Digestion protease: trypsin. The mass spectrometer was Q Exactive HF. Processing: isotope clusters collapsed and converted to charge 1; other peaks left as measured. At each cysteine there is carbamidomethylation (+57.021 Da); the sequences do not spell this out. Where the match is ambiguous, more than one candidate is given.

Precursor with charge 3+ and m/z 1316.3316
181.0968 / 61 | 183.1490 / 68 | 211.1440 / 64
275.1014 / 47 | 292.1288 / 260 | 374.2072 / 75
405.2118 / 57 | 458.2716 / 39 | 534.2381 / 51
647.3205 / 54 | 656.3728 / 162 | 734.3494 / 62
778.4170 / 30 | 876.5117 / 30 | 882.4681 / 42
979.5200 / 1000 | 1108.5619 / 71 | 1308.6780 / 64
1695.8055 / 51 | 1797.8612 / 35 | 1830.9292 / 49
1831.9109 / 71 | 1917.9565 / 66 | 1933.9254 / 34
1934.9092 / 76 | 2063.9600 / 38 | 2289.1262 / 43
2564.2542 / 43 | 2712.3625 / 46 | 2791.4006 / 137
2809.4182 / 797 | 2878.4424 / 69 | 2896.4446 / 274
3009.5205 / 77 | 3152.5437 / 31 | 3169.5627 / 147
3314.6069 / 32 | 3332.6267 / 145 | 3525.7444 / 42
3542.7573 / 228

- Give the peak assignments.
  183.15 = LP-CO internal | 211.14 = LP internal | 275.10 = b2-NH3 | 292.13 = b2 | 374.21 = PIY internal | 405.21 = b3 | 458.27 = y4 | 534.24 = PIYC internal | 647.32 = PIYCL internal | 656.37 = y6 | 734.35 = PIYCLS internal | 778.42 = b6 | 882.47 = y8 | 979.52 = y9 | 1108.56 = y10 | 1308.68 = y12 | 1695.81 = y15 | 1933.93 = y17 | 2289.13 = y20 | 2712.36 = y24 | 2791.40 = y25-H2O | 2809.42 = y25 | 2878.44 = y26-H2O | 2896.44 = y26 | 3009.52 = y27 | 3152.54 = y28-NH3 | 3169.56 = y28 | 3314.61 = y29-H2O | 3332.63 = y29 | 3525.74 = y31-NH3 | 3542.76 = y31

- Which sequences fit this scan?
  YQLPIYCLSPPVNLLLEHTEEESLEPPEPTPSVR (99%)

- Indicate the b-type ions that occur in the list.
  b2, b3 and b6.

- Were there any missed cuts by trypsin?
  None present.

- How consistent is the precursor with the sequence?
  The m/z calculates to 1316.3310, so the error is +0.5 ppm.